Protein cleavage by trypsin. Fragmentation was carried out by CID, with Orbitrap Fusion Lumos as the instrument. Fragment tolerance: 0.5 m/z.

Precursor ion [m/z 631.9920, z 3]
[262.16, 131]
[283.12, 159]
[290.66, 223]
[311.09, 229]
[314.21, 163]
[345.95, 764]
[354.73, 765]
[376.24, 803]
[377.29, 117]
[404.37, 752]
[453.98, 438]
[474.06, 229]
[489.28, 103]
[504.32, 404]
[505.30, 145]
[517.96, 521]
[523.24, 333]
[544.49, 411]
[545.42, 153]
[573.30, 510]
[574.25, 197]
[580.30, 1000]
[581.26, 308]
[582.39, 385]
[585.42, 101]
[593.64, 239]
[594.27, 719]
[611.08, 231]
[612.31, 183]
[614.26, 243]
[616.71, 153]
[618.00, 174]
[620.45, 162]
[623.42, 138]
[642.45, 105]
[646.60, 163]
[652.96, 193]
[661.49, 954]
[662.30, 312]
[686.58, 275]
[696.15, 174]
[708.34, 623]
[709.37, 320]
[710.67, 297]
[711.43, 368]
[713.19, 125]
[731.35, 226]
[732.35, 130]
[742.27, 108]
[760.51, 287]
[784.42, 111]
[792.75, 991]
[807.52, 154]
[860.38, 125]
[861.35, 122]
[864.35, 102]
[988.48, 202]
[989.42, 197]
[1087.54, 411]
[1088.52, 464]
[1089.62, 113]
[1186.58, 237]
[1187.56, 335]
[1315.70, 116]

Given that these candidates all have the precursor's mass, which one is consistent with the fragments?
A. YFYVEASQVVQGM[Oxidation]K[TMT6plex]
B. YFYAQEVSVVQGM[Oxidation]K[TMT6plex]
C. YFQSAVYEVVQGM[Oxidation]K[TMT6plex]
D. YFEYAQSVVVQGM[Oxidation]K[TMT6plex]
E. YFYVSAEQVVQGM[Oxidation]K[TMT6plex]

Choice E, YFYVSAEQVVQGM[Oxidation]K[TMT6plex]. Ion types: b and y; matched: 21 for A, 19 for B, 17 for C, 17 for D and 24 for E.

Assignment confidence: near certain
Interpreted peaks: y(1) = 376.24, y(2) = 523.24, y(2)(2+) = 262.16, y(3) = 580.30, y(3)(2+) = 290.66, y(4) = 708.34, y(4)(2+) = 354.73, y(5) = 807.52, y(5)(2+) = 404.37, y(6)(2+) = 453.98, y(7)(2+) = 517.96, y(8)(2+) = 582.39, y(9)(2+) = 618.00, y(10)(2+) = 661.49, y(12)(2+) = 792.75, b(2) = 311.09, b(3) = 474.06, b(4) = 573.30, b(6) = 731.35, b(7) = 860.38, b(8) = 988.48, b(9) = 1087.54, b(9)(2+) = 544.49, b(10) = 1186.58, b(10)(2+) = 594.27, b(12)(2+) = 686.58, a(2) = 283.12, y(1) M+1 = 377.29, b(4) M+1 = 574.25, y(3) M+1 = 581.26, y(4) M+1 = 709.37, b(6) M+1 = 732.35